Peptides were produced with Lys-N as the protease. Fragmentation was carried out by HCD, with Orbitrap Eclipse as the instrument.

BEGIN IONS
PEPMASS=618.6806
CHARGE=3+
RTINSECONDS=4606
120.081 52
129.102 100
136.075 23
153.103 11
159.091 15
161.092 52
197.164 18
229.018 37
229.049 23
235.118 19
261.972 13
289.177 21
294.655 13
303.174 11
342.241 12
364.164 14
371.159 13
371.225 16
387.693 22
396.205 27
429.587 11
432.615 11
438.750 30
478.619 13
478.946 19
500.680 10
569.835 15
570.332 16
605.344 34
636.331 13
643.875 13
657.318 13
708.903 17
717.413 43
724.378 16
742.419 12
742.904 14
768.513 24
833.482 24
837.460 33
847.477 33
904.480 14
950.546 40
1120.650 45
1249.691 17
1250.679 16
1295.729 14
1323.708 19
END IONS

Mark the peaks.
120.081 F immonium
136.075 Y immonium
161.092 y2
235.118 int PH
303.174 b5^2
371.225 b3
387.693 b7-NH3^2
396.205 b7^2
605.344 b5
643.875 b11^2
708.903 b12-NH3^2
717.413 b12^2
724.378 y6
837.460 y7
847.477 b14^2
904.480 b8
950.546 y8
1120.650 y10
1249.691 y11

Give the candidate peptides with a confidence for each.
KLEPHEGLLLRFPYAA
Confidence: 99%

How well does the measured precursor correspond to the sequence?
Expected m/z 618.6806; deviation 0.0 ppm.

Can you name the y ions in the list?
y2, y6, y7, y8, y10 and y11.

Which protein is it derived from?
Amino acid transporter heavy chain SLC3A2 (SLC3A2, P08195), residues 615 to 630.